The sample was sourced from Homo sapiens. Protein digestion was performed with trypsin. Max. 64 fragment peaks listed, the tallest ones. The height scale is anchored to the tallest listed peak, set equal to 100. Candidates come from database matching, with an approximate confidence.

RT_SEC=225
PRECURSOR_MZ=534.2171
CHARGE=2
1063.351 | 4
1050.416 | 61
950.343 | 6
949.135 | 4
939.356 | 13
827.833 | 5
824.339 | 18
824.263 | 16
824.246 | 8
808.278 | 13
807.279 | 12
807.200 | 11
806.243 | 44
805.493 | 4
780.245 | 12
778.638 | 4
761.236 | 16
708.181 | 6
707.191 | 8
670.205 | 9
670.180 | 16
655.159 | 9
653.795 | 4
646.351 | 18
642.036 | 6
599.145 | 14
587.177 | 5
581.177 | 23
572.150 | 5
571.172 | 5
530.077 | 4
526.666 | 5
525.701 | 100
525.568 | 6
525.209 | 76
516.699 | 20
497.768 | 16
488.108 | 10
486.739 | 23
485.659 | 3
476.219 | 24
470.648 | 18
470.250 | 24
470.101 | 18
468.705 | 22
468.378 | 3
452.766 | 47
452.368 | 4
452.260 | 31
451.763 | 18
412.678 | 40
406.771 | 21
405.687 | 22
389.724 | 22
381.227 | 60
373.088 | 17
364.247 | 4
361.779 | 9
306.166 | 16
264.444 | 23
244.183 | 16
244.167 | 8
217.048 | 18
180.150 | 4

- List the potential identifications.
  QDY(ph)EAHPK (99%)

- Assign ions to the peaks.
  prec-NH3 2+ (525.70); prec-H2O 2+ (525.21); y3 (381.23); b6-H2O (806.24); y6 2+ (412.68); y4 (452.26); int Y(ph)EAH (581.18); y6 (824.34); b3-NH3 (470.10); b6 (824.26); b5-NH3 (670.18); b4-NH3 (599.15); y7 (939.36); int DY(ph)E (488.11); y2 (244.17)

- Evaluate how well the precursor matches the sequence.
  +7.1 ppm, based on a calculated m/z of 534.2133.

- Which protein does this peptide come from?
  DNA polymerase kappa (POLK, Q9UBT6), residues 684 to 691.